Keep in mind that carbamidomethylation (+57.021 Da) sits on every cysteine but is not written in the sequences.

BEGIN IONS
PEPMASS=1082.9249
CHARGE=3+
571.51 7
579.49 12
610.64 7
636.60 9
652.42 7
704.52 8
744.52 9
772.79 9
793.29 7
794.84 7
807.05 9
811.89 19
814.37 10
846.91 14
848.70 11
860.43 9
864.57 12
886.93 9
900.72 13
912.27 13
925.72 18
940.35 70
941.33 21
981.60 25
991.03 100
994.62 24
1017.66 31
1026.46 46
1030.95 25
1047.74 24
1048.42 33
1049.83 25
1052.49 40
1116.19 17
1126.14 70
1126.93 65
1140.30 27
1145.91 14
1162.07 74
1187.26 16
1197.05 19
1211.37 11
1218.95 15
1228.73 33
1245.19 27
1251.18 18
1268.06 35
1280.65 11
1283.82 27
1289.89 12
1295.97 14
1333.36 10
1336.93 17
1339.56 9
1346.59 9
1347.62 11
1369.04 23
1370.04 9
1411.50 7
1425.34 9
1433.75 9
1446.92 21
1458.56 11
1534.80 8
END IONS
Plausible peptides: no reliable match

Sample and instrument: The sample material stems from Homo sapiens. Conditions of this sample: strain: MDA-MB-231; material: cells; extract: avidin pulldown of biotinylated proteins. Digestion protease: trypsin. Mass spectrometer used: LTQ Orbitrap Velos. MS2 resolution: low (0.5 m/z tolerance).